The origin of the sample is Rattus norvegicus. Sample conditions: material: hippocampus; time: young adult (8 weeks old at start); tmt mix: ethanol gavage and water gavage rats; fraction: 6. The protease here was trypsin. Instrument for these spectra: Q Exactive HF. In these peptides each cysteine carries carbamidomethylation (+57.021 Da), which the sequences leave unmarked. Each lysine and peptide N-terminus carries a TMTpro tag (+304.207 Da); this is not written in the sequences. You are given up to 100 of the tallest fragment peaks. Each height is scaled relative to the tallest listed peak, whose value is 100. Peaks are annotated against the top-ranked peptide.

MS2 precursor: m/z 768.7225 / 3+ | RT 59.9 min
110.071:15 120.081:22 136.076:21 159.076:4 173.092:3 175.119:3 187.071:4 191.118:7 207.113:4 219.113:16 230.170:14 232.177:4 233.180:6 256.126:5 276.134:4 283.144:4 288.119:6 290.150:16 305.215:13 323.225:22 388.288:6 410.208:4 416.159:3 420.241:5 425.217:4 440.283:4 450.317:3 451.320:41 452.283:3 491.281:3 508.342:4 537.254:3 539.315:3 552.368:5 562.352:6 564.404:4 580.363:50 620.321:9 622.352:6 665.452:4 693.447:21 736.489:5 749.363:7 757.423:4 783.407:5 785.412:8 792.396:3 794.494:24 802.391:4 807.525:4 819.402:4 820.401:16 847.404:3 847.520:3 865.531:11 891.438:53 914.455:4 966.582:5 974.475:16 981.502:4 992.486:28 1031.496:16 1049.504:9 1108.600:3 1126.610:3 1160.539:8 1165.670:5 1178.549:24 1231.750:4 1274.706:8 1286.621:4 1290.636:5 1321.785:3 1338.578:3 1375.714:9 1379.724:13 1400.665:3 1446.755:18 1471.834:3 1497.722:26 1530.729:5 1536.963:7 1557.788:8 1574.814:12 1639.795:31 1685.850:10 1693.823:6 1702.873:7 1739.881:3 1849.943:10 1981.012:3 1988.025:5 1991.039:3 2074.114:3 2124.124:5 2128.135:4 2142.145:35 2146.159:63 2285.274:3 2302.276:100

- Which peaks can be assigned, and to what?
  451.320 [y1] | 580.363 [y2] | 693.447 [y3] | 794.494 [y4] | 865.531 [y5] | 966.582 [y6] | 1126.610 [y7] | 420.241 [b1] | 491.281 [b2] | 620.321 [b3] | 749.363 [b4] | 820.401 [b5] | 891.438 [b6] | 992.486 [b7] | 1049.504 [b8] | 1178.549 [b9] | 1338.578 [b10] | 562.352 [y2-18] | 847.520 [y5-18] | 1108.600 [y7-18] | 802.391 [b5-18] | 974.475 [b7-18] | 1031.496 [b8-18] | 1160.539 [b9-18] | 288.119 [int TGE] | 305.215 [whole tag]

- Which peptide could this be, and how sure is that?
  DAEEAATGECTATLEK
Estimated confidence: secure, 99%
Other contenders: none